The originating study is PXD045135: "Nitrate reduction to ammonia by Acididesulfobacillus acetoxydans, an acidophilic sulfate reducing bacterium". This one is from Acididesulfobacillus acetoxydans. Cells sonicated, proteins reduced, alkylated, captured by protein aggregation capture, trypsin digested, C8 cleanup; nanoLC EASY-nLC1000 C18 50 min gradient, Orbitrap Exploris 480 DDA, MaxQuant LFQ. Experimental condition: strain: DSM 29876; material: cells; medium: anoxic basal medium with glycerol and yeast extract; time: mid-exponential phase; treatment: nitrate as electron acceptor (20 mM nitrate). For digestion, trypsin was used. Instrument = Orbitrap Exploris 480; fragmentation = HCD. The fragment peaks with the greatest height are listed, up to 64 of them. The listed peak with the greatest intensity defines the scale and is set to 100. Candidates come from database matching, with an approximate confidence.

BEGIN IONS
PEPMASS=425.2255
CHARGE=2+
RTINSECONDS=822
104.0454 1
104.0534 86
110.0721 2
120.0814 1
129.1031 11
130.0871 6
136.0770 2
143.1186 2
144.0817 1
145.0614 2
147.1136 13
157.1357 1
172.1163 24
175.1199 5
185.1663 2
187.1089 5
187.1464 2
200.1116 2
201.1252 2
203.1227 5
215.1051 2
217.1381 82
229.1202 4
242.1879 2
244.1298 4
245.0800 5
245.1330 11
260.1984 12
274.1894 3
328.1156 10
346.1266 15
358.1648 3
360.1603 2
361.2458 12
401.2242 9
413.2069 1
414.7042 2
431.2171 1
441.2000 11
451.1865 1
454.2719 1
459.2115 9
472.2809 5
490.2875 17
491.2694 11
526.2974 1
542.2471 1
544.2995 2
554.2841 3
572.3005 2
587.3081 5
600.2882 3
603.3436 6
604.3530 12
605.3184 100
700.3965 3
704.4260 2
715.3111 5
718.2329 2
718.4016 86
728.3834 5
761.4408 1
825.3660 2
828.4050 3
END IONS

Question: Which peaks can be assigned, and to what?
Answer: 147.11 y1+; 260.20 y2+; 361.25 y3+; 490.29 y4+; 605.32 y5+; 718.40 y6+; 245.13 b2+; 360.16 b3+; 129.10 y1-H2O+; 130.09 y1-NH3+; 242.19 y2-H2O+; 472.28 y4-H2O+; 587.31 y5-H2O+; 700.40 y6-H2O+; 217.14 a2+; 201.13 int(LD-CO); 229.12 int(LD); 245.08 int(DE); 328.12 int(DET-H2O); 346.13 int(DET); 358.16 int(LDE); 459.21 int(LDET); 104.05 imm M

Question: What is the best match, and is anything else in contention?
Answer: MLDETLK
Certainty: very strong

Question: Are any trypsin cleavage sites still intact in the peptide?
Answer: None were missed.